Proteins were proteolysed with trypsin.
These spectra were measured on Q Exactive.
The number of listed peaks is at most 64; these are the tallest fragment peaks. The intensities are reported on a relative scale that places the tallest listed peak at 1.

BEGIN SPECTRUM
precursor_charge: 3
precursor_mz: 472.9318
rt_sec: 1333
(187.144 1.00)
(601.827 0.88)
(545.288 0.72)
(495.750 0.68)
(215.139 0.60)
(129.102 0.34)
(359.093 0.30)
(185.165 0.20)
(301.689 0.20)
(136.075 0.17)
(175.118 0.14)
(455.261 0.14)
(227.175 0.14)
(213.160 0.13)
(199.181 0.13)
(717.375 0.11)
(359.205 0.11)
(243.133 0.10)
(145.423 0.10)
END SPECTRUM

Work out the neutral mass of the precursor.
It is 1415.774 Da, since (m/z − 1.00728) × 3 gives that value.

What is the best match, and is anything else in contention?
TLIVGSEDLGRTR
Est. probability: 99%

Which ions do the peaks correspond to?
[(175.118, "y1"), (185.165, "int IV-CO"), (187.144, "a2"), (199.181, "int LI-CO"), (213.160, "int IV"), (215.139, "b2"), (227.175, "int LI"), (301.689, "y5^2"), (359.205, "y6^2"), (495.750, "y9^2"), (545.288, "y10^2"), (601.827, "y11^2")]